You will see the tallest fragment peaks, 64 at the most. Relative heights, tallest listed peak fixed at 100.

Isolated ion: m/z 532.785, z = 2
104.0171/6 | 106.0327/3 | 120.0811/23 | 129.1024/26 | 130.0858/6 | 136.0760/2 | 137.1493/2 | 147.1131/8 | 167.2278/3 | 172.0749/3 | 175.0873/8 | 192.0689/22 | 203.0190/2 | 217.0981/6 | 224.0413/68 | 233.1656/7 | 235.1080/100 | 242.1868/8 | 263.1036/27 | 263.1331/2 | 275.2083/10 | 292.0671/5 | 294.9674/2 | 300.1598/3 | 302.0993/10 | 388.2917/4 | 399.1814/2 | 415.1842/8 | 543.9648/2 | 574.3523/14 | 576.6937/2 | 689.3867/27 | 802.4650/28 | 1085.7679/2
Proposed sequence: DFLDGELKK
How sure: very high
Formula: C48H77N11O16
Monoisotopic mass: 1063.5550 Da
Explained intensity: 66%
Backbone bonds with an ion: 6 of 8
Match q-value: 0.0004
Neutral mass: 1063.555 Da
Ions assigned: 120.0811 immonium F, 129.1024 y1-H2O+, 130.0858 y1-NH3+, 147.1131 y1+, 235.1080 a2+, 242.1868 internal LK, 263.1036 b2+, 275.2083 y2+, 302.0993 internal DGE, 388.2917 y3+, 415.1842 internal LDGE, 574.3523 y5+, 689.3867 y6+, 802.4650 y7+

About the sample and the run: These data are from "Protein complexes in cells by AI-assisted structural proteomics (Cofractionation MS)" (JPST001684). The sample was prepared from Bacillus subtilis subsp. subtilis str. 168. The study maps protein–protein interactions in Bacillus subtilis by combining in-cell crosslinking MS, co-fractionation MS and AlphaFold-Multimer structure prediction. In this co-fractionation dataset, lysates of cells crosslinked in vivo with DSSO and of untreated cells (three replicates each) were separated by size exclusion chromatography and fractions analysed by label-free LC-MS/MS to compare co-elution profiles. The sample: strain: 168. Digestion was done with trypsin. Acquisition instrument: Q Exactive.